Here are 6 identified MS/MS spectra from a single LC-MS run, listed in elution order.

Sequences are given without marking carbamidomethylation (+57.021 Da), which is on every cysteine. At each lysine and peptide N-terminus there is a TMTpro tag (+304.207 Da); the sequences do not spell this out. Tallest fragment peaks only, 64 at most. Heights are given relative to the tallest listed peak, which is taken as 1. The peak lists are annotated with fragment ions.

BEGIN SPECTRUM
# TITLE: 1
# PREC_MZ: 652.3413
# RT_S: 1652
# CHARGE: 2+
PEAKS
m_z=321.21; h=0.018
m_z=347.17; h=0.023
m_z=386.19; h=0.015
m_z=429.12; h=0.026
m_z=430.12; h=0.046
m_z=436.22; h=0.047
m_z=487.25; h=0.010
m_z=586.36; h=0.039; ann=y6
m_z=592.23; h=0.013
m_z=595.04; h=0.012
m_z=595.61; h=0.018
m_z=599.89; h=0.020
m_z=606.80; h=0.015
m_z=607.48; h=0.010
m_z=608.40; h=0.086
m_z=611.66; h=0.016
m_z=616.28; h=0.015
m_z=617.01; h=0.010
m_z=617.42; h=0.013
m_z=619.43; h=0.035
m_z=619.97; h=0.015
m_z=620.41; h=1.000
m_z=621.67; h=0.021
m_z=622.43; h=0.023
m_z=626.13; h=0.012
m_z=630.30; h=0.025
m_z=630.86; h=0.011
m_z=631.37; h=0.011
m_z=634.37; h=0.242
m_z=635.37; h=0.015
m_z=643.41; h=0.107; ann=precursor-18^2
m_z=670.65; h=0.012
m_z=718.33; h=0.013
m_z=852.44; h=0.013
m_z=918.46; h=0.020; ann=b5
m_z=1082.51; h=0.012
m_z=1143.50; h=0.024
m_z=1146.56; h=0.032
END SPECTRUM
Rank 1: M[+15.9949]HEVTPGGR, 90%

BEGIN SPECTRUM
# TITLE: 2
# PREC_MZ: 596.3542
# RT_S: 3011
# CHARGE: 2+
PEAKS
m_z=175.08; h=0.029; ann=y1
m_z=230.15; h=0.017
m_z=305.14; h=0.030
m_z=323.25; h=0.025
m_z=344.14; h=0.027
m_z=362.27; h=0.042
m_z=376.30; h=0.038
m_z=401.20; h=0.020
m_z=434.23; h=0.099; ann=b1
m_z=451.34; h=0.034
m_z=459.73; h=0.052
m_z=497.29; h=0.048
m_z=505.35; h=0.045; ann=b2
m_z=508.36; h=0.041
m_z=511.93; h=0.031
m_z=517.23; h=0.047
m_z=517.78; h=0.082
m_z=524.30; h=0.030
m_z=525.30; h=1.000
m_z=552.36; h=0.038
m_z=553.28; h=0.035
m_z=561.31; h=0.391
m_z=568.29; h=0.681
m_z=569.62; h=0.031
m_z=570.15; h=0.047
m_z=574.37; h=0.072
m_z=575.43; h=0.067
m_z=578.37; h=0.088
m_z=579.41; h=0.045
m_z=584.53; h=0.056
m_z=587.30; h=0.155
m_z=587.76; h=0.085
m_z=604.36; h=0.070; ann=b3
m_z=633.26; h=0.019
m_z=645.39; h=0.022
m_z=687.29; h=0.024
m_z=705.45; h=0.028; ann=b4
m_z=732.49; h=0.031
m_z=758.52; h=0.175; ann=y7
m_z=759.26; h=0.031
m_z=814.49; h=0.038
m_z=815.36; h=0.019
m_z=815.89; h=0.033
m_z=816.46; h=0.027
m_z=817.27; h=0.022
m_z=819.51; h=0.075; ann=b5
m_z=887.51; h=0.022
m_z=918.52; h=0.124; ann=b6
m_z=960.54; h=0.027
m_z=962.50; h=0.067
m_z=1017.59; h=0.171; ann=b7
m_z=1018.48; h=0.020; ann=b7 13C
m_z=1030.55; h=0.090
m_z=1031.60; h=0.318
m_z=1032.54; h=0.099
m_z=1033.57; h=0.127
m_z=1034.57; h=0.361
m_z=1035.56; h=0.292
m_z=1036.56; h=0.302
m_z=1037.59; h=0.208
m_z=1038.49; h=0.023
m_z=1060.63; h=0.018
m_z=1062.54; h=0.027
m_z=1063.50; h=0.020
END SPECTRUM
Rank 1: EAVTNVVR, 90%

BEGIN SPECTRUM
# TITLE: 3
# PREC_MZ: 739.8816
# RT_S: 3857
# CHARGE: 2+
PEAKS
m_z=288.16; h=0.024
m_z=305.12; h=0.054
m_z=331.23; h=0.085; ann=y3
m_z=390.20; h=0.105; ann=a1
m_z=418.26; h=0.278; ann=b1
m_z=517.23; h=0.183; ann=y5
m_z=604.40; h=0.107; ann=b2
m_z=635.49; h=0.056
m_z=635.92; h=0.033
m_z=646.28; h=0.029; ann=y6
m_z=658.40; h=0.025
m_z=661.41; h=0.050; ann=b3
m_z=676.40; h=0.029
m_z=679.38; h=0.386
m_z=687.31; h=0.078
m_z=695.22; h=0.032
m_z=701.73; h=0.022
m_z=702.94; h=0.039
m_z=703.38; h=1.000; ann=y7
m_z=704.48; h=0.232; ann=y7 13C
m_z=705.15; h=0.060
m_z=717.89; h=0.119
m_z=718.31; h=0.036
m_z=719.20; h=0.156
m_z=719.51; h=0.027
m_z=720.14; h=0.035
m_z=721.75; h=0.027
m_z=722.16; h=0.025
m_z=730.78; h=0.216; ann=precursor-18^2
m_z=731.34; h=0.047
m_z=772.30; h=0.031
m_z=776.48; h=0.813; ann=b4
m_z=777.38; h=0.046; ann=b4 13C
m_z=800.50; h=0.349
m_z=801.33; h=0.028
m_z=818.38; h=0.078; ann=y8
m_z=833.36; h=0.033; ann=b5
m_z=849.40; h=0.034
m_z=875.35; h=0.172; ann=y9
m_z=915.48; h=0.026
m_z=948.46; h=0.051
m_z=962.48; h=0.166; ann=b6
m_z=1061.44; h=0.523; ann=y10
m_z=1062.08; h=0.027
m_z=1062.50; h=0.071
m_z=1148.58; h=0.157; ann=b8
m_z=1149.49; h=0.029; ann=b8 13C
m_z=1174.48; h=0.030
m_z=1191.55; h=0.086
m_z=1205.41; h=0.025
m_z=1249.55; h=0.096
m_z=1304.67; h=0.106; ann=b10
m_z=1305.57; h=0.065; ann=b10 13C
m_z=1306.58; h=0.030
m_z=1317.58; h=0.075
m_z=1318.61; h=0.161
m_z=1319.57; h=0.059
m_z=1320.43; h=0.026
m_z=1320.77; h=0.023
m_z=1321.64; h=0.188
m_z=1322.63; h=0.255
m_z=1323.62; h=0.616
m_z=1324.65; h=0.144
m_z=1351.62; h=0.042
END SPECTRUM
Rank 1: IWGDGEGEGVR, 99%

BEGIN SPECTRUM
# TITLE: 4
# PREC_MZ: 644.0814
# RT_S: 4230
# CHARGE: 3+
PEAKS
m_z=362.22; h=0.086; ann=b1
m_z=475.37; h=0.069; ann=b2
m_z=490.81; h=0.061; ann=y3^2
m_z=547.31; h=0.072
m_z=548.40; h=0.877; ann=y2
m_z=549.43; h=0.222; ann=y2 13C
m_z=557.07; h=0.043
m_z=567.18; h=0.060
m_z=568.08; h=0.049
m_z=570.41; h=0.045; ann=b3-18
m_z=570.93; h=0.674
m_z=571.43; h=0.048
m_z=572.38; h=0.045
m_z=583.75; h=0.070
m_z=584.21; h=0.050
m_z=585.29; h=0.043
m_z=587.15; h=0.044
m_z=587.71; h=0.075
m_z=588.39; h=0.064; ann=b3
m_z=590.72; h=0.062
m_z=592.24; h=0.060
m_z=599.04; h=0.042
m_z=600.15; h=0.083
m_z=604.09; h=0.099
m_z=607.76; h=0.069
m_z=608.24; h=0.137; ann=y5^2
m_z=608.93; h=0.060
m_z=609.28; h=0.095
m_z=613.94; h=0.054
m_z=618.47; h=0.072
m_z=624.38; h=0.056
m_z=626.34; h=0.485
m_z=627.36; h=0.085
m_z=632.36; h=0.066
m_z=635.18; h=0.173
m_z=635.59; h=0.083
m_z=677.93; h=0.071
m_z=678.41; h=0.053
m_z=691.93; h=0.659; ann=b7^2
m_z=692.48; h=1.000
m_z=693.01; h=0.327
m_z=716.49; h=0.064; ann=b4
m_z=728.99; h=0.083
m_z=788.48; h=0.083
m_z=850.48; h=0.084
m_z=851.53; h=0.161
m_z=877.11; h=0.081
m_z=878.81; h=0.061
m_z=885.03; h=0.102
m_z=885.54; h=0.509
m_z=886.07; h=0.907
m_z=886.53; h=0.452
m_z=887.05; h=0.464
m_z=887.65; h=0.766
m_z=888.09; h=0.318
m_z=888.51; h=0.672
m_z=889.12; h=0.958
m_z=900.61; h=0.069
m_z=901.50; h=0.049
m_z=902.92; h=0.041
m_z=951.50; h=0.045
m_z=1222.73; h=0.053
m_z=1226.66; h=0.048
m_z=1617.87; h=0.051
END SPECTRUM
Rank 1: GLLQAYKPK, 90%

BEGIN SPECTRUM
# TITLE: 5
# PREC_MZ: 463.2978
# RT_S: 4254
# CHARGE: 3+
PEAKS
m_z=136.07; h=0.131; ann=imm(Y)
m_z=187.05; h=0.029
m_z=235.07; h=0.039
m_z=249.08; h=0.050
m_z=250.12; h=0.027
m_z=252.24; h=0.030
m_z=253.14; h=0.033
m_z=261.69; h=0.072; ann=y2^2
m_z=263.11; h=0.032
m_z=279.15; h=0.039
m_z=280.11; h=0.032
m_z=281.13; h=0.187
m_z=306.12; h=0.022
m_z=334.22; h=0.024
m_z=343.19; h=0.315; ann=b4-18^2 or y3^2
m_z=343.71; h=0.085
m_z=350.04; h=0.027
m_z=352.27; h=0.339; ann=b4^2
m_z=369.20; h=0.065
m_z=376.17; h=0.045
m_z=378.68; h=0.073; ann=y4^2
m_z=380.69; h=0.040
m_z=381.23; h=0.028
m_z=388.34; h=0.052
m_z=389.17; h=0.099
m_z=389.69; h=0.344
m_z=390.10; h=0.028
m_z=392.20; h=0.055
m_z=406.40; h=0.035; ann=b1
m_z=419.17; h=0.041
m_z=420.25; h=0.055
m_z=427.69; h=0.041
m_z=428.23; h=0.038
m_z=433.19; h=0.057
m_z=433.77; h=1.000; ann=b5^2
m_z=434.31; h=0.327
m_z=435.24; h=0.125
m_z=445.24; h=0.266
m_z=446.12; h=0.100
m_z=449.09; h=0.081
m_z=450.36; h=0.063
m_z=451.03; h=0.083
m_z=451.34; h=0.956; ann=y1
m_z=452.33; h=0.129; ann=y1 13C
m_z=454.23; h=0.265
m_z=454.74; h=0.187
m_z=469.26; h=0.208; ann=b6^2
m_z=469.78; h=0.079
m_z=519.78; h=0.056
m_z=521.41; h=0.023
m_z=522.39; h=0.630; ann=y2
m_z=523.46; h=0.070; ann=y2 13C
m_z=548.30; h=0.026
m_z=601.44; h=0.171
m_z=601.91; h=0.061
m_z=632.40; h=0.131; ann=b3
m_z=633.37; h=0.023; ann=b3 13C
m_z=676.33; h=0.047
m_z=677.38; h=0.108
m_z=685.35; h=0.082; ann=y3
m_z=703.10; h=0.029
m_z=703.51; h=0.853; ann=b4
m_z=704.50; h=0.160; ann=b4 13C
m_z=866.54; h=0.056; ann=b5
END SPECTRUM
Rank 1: TILAYAK, 99%

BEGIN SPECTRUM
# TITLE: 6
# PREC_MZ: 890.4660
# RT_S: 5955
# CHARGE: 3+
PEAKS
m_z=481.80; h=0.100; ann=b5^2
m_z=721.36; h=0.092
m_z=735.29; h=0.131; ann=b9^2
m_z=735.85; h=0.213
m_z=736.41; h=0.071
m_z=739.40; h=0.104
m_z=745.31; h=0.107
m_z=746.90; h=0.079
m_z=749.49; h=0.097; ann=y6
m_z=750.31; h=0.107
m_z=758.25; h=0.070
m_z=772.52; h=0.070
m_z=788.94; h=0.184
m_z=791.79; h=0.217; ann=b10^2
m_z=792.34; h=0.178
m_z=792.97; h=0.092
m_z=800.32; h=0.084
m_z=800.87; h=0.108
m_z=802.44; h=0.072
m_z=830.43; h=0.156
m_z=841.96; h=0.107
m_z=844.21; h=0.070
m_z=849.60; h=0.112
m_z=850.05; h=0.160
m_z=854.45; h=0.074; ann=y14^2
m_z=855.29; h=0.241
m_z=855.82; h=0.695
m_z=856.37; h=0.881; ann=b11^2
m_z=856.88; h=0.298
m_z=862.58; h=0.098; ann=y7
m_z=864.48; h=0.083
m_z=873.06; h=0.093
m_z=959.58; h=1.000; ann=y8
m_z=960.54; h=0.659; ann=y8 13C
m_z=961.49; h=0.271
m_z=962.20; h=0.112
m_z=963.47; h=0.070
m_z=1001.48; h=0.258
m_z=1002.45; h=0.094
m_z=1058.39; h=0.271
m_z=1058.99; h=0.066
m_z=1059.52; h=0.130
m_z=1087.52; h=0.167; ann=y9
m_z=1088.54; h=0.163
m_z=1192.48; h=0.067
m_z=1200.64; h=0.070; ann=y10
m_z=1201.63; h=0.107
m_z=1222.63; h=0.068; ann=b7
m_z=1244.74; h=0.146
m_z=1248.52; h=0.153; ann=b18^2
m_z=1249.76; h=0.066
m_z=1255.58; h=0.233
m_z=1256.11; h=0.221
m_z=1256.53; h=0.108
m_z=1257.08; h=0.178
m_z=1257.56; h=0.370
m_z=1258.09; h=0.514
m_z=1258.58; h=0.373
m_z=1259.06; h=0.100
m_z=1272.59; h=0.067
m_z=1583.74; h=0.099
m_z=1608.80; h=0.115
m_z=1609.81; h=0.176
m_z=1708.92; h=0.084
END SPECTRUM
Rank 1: ARDWEPYSCLQPLYNLLAR, 99%

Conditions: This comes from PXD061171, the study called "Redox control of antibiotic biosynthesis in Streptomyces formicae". The sample originates from Streptomyces formicae. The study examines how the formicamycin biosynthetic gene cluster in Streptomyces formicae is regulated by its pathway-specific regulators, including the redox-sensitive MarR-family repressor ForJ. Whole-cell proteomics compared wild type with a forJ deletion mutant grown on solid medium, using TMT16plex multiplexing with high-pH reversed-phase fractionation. Sample details: material: whole-cell biomass; medium: SFM agar; time: 5 days growth. Peptides were produced with trypsin as the protease. Fragment spectra were generated by CID and measured on Orbitrap Eclipse. MS2 resolution: low (0.5 m/z tolerance).